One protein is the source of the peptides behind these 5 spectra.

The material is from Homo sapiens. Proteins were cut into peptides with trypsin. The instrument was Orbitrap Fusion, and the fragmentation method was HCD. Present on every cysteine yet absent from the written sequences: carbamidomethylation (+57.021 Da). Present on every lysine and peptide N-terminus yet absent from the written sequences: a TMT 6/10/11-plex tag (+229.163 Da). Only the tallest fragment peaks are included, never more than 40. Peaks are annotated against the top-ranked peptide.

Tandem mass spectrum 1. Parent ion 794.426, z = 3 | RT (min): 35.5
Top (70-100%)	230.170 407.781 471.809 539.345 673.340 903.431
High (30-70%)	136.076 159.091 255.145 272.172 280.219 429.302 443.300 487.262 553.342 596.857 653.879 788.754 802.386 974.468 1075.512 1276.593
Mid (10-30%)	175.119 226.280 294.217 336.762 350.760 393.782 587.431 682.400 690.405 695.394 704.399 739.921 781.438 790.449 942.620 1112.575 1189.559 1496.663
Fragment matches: 175.12 is y1, 272.17 is y2, 487.26 is y4, 673.34 is y5, 802.39 is y6, 903.43 is y7, 974.47 is y8, 1075.51 is y9, 1189.56 is y10, 1276.59 is y11, 1496.66 is y13, 587.43 is b1, 294.22 is b1++, 350.76 is b2++, 407.78 is b3++, 443.30 is b4++, 942.62 is b5, 471.81 is b5++, 553.34 is b6++, 596.86 is b7++, 653.88 is b8++, 704.40 is b9++, 739.92 is b10++, 790.45 is b11++, 255.15 is y2-NH3, 695.39 is b9-H2O++, 781.44 is b11-H2O++, 788.75 is precursor-NH3+++, 136.08 is immonium Y, 159.09 is immonium W, 230.17 is intact tag
Proposed peptide: KLNAGYSNTATEWSQPR [0.99]

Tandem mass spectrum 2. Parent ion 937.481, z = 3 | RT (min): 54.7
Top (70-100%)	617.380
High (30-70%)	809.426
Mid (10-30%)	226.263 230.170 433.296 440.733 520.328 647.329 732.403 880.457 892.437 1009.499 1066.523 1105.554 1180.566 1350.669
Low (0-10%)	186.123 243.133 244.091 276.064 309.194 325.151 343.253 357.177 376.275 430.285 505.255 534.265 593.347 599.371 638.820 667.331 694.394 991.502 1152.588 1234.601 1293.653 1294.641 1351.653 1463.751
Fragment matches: 376.28 is y1, 433.30 is y2, 520.33 is y3, 617.38 is y4, 309.19 is y4++, 732.40 is y5, 892.44 is y6, 991.50 is y7, 1105.55 is y8, 1234.60 is y9, 343.25 is b1, 430.29 is b2, 593.35 is b3, 694.39 is b4, 809.43 is b5, 880.46 is b6, 1009.50 is b7, 1066.52 is b8, 1180.57 is b9, 1293.65 is b10, 1350.67 is b11, 1463.75 is b12, 599.37 is y4-H2O, 243.13 is int. LE, 244.09 is int. EN, 276.06 is int. CD, 357.18 is int. LEN, 230.17 is intact tag
Proposed peptide: ISYTDAEGNLGLLENVCDPSGK [0.99]

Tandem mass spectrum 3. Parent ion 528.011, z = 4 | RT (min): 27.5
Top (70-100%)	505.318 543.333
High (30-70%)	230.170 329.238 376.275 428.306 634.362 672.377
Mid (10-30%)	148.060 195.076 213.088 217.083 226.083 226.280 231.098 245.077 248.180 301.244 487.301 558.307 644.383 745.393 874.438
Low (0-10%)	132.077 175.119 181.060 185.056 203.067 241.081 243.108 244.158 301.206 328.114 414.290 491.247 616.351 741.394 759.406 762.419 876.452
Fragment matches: 376.28 is y1, 505.32 is y2, 634.36 is y3, 762.42 is y4, 329.24 is b1, 428.31 is b2, 543.33 is b3, 672.38 is b4, 759.41 is b5, 874.44 is b6, 244.16 is y2-H2O++, 616.35 is y3-H2O, 745.39 is y4-NH3, 741.39 is b5-H2O, 301.24 is a1, 644.38 is a4, 185.06 is int. SD-H2O, 203.07 is int. SD, 213.09 is int. ET-H2O, 217.08 is int. ES, 231.10 is int. ET, 243.11 is int. NQ, 245.08 is int. DE, 230.17 is intact tag
Proposed peptide: VVDESDETENQEEK [0.99]

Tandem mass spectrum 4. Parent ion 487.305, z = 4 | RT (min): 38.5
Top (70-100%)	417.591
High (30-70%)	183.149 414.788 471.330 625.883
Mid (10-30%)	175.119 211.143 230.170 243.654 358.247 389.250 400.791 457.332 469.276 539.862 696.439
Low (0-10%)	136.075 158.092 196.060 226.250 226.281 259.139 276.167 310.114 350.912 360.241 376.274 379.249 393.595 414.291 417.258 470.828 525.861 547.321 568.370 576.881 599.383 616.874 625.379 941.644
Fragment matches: 175.12 is y1, 276.17 is y2, 389.25 is y3, 243.65 is y4++, 599.38 is y5, 696.44 is y6, 358.25 is b2++, 414.79 is b3++, 941.64 is b4, 471.33 is b4++, 539.86 is b5++, 360.24 is b5+++, 568.37 is b6++, 379.25 is b6+++, 625.88 is b7++, 417.59 is b7+++, 158.09 is y1-NH3, 259.14 is y2-NH3, 469.28 is y4-NH3, 616.87 is b7-H2O++, 183.15 is int. PL-CO, 211.14 is int. PL, 310.11 is int. HGD, 230.17 is intact tag
Proposed peptide: KQILHGDPLPLTR [0.99]

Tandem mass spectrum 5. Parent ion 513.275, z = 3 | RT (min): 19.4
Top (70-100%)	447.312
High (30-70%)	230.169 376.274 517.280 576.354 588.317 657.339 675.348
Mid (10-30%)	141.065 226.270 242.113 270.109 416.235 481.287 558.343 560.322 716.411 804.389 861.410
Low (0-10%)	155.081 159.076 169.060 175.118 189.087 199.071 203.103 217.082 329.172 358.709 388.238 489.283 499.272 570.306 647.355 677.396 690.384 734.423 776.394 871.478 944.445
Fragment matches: 376.27 is y1, 447.31 is y2, 576.35 is y3, 677.40 is y4, 734.42 is y5, 416.24 is b2, 517.28 is b3, 588.32 is b4, 675.35 is b5, 804.39 is b6, 861.41 is b7, 558.34 is y3-H2O, 716.41 is y5-H2O, 358.71 is y5-H2O++, 499.27 is b3-H2O, 570.31 is b4-H2O, 657.34 is b5-H2O, 944.45 is b8-H2O, 388.24 is a2, 489.28 is a3, 560.32 is a4, 647.36 is a5, 776.39 is a6, 141.07 is int. AS-H2O, 159.08 is int. AS, 189.09 is int. SE-CO, 199.07 is int. SE-H2O, 217.08 is int. SE, 230.17 is intact tag
Proposed peptide: GETASEGTEAK [0.99]

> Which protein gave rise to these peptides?
WD repeat and HMG-box DNA-binding protein 1 (WDHD1, O75717).

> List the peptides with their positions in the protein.
ISYTDAEGNLGLLENVCDPSGK (288-309), KQILHGDPLPLTR (611-623), KLNAGYSNTATEWSQPR (840-856), GETASEGTEAK (1071-1081), VVDESDETENQEEK (1086-1099).

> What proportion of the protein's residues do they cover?
Coverage by residue: 77 of 1129 (7%).